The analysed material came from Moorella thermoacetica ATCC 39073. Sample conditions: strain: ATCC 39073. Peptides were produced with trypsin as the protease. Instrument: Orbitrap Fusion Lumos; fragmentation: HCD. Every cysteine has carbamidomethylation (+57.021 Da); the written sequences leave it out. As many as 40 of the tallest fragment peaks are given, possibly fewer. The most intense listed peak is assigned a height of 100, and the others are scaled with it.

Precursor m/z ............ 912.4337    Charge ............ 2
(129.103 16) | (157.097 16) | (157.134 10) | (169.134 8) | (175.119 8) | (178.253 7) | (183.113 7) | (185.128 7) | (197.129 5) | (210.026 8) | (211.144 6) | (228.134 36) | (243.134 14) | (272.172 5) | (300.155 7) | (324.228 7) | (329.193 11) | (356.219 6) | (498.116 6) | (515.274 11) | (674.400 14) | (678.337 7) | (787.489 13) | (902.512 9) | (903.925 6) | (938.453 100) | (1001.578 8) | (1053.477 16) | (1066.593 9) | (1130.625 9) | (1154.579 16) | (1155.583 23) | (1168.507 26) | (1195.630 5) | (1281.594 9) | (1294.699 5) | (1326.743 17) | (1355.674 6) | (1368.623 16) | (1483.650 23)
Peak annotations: y(7) = 938.453, b(3) = 228.134, y(9) = 1168.507, y(12) = 1483.650, y(11) = 1368.623, y(8) = 1053.477, b(2) = 157.097, a(2) = 129.103, y(3) = 329.193, y(4) = 515.274, int. AI-CO = 157.134, y(10) = 1281.594, y(1) = 175.119, y(5) = 678.337, int. AID = 300.155, int. AI = 185.128, precursor-NH3++ = 903.925, y(2) = 272.172
Leading candidate: GVAIDSIDDPYYWGPR
Confidence in the match: confident, 99%
Next best: none
Modifications: none
Chemical formula: C84H118N20O26
Calculated mass: 1822.8526 Da
Cleavages seen: 13 of 15
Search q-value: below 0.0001
Measured neutral mass: 1822.853 Da
Residues whose order the peaks leave open: G1-V2, P10-Y11